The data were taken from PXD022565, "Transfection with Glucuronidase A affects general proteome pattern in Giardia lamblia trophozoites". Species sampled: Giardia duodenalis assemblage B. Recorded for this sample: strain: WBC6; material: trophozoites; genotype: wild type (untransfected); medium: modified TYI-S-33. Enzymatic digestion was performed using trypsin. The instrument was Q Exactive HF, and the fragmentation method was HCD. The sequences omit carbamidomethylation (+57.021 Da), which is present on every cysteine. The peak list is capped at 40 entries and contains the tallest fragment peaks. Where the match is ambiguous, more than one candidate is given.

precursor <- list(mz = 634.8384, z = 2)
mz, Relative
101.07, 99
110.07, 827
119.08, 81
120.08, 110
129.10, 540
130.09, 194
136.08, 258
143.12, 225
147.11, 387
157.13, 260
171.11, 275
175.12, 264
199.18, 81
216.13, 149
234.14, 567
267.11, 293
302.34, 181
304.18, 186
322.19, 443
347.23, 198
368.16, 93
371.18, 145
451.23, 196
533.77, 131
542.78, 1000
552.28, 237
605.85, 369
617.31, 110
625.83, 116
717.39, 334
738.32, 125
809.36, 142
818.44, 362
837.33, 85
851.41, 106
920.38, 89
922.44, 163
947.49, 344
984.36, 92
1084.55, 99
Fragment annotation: 147.11 y1 | 234.14 y2 | 347.23 y3 | 717.39 y6 | 818.44 y7 | 947.49 y8 | 1084.55 y9 | 542.78 y9++ | 322.19 b3 | 451.23 b4 | 552.28 b5 | 809.36 b7 | 922.44 b8 | 129.10 y1-H2O | 130.09 y1-NH3 | 216.13 y2-H2O | 533.77 y9-H2O++ | 304.18 b3-H2O | 157.13 a2 | 625.83 parent-H2O++ | 267.11 int. HE | 368.16 int. HET | 371.18 int. PCI | 110.07 imm H
Peptide matches:
1. AIHETPCIISK [99%]
PTMs: only the fixed ones; Chemical formula: C55H93N15O17S; Calculated mass: 1267.6595 Da; Mass error: +2.2 ppm; Share of listed intensity explained: 74%; Bond coverage: 8 of 10; Source protein: Threonine dehydratase lateral transfer candidate (QR46_0980, A0A132NZ77); Location: 508-518; Species: Giardia duodenalis; Measured neutral mass: 1267.662 Da; Order taken from the database: A1-I2, P6-C7